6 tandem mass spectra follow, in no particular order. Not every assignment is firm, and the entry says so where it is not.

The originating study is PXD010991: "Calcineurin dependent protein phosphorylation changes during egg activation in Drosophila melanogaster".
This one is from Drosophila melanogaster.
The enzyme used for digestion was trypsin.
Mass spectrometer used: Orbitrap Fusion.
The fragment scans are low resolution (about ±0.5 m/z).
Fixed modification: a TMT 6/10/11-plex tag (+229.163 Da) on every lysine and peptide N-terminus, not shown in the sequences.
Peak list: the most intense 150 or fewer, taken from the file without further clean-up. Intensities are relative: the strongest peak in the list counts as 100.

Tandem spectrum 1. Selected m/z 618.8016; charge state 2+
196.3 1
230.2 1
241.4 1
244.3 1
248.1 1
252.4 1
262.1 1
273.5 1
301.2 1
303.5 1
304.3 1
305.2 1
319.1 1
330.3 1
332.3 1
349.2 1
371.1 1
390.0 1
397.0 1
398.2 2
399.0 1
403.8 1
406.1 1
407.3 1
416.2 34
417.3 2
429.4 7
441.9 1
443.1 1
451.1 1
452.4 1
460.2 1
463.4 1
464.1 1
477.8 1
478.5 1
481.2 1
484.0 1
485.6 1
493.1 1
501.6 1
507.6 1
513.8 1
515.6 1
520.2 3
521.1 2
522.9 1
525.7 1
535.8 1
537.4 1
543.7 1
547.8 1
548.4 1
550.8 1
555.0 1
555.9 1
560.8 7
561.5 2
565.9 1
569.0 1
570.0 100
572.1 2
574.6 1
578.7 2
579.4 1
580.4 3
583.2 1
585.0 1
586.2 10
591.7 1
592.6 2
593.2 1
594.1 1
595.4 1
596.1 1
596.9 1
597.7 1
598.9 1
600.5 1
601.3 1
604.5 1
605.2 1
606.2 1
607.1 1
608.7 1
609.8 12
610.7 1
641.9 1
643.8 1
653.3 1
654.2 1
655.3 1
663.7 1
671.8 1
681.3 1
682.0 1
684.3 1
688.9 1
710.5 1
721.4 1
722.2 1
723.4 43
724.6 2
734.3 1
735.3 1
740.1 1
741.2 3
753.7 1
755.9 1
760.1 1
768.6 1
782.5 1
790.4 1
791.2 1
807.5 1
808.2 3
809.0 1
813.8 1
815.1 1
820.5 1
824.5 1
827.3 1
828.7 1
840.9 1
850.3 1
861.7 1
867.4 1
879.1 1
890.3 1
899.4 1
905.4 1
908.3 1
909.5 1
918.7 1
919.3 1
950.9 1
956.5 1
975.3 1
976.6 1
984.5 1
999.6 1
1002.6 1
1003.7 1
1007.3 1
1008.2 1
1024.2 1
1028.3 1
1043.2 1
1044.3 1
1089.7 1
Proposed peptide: unidentified

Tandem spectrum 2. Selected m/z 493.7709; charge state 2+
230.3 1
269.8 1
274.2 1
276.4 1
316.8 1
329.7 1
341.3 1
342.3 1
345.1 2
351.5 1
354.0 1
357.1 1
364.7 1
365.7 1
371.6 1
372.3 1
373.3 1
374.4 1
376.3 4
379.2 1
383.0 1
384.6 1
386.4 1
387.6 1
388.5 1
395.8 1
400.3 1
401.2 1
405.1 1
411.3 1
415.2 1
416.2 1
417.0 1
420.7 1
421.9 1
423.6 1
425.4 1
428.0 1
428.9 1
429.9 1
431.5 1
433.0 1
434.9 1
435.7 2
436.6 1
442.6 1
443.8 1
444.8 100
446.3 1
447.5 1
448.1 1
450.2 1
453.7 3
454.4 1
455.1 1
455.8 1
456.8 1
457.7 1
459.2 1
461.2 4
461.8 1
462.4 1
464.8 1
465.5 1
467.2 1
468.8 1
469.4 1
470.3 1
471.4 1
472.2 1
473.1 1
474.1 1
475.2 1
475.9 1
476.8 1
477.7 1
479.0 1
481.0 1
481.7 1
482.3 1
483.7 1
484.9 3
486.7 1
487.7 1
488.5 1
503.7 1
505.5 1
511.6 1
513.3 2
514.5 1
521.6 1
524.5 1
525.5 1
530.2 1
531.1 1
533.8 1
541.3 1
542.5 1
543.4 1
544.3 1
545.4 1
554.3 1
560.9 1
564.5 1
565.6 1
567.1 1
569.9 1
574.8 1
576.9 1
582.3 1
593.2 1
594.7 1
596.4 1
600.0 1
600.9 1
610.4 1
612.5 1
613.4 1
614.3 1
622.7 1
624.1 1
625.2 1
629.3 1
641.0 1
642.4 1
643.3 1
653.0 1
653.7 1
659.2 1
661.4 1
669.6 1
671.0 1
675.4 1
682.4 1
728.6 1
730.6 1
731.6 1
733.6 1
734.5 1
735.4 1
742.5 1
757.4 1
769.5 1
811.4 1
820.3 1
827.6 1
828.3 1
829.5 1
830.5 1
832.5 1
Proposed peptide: not identified

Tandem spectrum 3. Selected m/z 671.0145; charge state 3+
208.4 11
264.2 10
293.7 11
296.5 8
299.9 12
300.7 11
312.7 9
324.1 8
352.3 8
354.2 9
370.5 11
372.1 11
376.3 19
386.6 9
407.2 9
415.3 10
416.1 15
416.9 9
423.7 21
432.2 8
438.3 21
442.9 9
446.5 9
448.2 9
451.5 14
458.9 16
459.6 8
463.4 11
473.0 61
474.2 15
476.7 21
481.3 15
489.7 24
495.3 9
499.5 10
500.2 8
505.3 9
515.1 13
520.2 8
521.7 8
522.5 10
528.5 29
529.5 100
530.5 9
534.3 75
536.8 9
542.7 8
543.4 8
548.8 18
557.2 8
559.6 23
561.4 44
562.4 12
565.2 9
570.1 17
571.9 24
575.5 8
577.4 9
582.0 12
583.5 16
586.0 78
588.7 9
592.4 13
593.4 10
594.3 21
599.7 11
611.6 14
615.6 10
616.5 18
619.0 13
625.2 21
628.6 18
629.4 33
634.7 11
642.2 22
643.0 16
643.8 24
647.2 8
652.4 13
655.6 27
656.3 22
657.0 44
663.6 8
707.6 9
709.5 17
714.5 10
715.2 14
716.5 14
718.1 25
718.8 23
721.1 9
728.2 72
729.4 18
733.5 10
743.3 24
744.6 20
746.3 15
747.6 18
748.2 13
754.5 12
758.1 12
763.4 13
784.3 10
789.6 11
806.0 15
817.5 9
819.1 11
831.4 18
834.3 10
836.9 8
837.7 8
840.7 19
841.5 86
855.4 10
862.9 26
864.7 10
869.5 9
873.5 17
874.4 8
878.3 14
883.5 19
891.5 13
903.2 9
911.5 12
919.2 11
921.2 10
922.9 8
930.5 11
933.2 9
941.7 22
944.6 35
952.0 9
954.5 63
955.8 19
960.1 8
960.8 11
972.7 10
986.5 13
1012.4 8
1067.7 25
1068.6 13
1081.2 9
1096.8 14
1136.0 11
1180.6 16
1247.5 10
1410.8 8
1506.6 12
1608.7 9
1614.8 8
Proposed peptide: HSS[Phospho]PLLLIIS[Phospho]PTTSR
Probability: 0.80
Alternative assignments: HS[Phospho]SPLLLIIS[Phospho]PTTSR (prob. 0.10)
These differ only in where the modification sits.
Assignments for the first candidate: b6(2+) at 473.0, b7(2+) at 529.5, y9(2+) at 534.3, y5-H2O at 543.4, y5 at 561.4, y5+i at 562.4, b8(2+) at 586.0, y6 at 728.2, y6+i at 729.4, b5-H3PO4 at 733.5, b5 at 831.4, y7 at 841.5, b14(2+) at 919.2, b6 at 944.6, y8 at 954.5, y9 at 1067.7, y9+i at 1068.6, y10 at 1180.6

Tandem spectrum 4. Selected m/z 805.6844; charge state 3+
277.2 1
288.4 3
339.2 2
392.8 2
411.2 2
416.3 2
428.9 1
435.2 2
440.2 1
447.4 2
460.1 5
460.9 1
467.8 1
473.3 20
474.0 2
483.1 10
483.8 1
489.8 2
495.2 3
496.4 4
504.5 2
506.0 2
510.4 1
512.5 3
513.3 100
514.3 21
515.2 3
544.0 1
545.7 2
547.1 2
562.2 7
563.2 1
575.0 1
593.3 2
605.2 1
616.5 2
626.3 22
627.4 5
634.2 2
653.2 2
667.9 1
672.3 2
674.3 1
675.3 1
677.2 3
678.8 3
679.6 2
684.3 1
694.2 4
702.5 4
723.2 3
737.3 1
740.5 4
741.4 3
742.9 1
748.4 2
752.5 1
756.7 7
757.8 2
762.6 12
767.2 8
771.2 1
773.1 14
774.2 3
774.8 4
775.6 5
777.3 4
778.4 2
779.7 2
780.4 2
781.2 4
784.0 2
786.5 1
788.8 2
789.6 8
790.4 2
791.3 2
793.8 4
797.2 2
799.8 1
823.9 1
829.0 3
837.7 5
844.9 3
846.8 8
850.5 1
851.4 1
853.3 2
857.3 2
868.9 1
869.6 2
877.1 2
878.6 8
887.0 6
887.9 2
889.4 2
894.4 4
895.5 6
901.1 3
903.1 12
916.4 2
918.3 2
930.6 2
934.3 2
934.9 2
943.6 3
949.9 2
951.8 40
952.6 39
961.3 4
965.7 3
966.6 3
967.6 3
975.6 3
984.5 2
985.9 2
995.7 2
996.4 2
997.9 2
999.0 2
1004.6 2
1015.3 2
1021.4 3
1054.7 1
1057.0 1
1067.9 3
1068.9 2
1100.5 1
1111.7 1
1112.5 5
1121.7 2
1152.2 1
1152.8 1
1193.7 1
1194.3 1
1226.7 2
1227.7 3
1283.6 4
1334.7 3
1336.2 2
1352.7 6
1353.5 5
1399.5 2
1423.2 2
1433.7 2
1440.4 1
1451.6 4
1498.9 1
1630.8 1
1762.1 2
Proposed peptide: DDSSGASM[Oxidation]DDGS[Phospho]PQNLPQLR
Probability: 0.98
Alternative assignments: n/a
PTMs: oxidation on M8 and phosphorylation on S12
Bond coverage: 8 of 19
Assignments: y3 at 416.3, b2 at 460.1, y8(2+) at 483.1, y4 at 513.3, y4+i at 514.3, y5 at 626.3, y5+i at 627.4, y6 at 740.5, b6 at 762.6, prec-H3PO4(3+) at 773.1, b15(2+) at 895.5, b16-H3PO4(2+) at 903.1, b16(2+) at 951.8, y8 at 965.7, b11 at 1283.6

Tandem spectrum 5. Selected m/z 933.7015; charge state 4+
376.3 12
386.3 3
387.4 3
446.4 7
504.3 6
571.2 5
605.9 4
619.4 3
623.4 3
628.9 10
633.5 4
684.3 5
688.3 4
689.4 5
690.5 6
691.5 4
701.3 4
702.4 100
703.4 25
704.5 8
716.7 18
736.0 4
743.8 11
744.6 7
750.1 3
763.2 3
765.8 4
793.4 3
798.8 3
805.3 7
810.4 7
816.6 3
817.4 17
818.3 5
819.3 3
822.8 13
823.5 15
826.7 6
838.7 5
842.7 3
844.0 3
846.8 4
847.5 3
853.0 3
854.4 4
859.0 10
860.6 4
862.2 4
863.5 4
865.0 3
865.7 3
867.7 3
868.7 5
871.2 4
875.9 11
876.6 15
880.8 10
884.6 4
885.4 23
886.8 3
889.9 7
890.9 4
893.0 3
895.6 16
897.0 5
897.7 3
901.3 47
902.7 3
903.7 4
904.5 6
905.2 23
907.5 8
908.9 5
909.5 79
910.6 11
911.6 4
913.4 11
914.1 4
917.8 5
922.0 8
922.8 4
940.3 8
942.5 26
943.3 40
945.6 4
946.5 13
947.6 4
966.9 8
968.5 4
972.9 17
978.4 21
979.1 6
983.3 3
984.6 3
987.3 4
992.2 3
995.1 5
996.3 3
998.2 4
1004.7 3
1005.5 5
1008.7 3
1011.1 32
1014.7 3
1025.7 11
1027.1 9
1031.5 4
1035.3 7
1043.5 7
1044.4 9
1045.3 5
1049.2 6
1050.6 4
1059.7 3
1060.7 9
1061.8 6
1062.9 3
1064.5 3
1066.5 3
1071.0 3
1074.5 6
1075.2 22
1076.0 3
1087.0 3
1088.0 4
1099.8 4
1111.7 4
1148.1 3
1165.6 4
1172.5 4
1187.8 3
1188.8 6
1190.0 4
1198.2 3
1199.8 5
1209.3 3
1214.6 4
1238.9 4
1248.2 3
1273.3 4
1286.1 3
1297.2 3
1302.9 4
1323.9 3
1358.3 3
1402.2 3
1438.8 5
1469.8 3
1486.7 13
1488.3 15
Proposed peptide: TDLEQENIKDRT[Phospho]PS[Phospho]PSNQNEDPTQK
Probability: 0.95
Alternative assignments: n/a
PTMs: phosphorylation on T12 and phosphorylation on S14
Bond coverage: 12 of 24
Protein match: Probable protein phosphatase CG10417 (CG10417, Q7K4Q5)
Assignments: y1 at 376.3, y2 at 504.3, b4 at 688.3, y4 at 702.4, y4+i at 703.4, y5 at 817.4, y5+i at 818.3, b10(2+) at 822.8, y13(2+) at 875.9, b11(2+) at 901.3, prec-H3PO4(4+) at 909.5, b12-H3PO4(2+) at 942.5, b6 at 945.6, y6 at 946.5, y6+i at 947.6, y20(3+) or b20(3+) at 972.9, b21-H3PO4(3+) at 978.4, b21(3+) at 1011.1, y15(2+) at 1044.4, y7 at 1060.7, y7+i at 1061.8, b14-H3PO4(2+) at 1074.5, y11 at 1486.7

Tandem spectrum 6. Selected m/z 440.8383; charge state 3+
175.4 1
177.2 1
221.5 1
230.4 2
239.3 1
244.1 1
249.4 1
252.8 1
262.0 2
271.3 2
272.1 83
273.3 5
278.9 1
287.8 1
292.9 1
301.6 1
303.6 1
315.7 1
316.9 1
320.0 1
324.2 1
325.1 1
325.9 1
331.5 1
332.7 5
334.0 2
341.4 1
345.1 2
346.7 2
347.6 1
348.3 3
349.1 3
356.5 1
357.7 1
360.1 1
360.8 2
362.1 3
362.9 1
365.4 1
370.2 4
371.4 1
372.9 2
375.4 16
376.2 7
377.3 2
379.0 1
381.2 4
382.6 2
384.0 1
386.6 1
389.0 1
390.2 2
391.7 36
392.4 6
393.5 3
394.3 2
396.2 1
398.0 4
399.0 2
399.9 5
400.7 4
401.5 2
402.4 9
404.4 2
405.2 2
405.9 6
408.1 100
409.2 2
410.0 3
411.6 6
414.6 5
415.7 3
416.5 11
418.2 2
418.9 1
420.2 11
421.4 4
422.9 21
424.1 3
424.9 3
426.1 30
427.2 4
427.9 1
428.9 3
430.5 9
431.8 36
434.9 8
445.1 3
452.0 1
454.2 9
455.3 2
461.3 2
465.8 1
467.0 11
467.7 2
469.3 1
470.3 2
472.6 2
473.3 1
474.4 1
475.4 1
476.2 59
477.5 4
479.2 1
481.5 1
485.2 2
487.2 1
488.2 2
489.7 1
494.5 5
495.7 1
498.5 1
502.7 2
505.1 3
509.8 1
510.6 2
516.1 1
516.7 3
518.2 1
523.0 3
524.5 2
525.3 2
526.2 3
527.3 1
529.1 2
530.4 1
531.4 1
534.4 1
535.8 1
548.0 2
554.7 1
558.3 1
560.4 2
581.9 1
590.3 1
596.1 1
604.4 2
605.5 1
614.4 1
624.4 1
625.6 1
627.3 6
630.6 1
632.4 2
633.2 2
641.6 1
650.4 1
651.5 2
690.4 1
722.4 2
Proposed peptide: unidentified